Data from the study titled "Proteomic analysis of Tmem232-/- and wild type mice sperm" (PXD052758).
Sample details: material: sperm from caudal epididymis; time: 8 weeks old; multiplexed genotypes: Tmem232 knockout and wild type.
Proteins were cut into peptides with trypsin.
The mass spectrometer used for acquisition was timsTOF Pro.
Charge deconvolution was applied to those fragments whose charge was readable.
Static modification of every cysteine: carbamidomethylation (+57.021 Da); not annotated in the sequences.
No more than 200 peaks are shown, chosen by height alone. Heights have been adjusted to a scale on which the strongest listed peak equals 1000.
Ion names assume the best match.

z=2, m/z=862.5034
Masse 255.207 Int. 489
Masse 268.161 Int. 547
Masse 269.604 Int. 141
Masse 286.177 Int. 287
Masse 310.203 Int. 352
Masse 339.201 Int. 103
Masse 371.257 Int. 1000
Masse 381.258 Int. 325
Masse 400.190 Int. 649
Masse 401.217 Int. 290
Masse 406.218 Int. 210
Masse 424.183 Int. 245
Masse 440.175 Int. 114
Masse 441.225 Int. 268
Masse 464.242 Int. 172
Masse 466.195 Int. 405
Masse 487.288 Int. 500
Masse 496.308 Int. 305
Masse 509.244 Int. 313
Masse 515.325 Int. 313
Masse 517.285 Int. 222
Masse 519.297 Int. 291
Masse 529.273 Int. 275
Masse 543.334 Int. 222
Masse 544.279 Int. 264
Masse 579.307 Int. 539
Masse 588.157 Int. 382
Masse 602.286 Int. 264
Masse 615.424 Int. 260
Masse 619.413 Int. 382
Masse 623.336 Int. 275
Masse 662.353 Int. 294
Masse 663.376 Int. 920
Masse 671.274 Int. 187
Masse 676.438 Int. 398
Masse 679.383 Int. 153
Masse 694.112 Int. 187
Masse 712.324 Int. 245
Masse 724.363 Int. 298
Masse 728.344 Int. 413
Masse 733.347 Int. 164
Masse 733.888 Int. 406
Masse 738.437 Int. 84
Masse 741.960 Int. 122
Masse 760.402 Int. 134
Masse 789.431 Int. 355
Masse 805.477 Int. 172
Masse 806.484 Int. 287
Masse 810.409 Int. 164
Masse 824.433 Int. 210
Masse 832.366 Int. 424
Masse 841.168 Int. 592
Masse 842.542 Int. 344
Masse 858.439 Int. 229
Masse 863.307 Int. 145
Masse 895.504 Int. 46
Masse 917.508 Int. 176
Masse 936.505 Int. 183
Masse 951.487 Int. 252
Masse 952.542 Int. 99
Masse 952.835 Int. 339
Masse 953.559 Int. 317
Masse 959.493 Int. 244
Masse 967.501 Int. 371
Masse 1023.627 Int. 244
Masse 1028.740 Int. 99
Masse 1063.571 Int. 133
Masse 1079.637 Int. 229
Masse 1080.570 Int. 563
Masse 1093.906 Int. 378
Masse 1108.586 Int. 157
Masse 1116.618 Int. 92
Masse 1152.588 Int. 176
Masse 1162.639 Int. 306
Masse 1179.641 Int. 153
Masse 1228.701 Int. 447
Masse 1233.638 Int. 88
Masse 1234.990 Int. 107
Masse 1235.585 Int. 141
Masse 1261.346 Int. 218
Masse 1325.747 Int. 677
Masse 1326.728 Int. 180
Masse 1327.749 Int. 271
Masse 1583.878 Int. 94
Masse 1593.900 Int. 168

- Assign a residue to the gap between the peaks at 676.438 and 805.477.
  The interval measures 129.039 and matches glutamate (E), residue mass 129.043.

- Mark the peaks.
  619.41 (y5); 676.44 (y6 +G); 805.48 (y7 +E); 952.54 (y8 +F); 1228.70 (y10 +LY); 1325.75 (y11 +P); 663.38 (y11++); 286.18 (b3 +ITA); 496.31 (b5 +LP); 1593.90 (y14-NH3); 268.16 (b3-H2O)

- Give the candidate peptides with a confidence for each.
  {"ITALPLYFEGFLLVK": "99%"}

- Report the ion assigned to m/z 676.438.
  m/z: 676.438 | Ion: y6 | Description: the last 6 residues (GFLLVK), charge 1+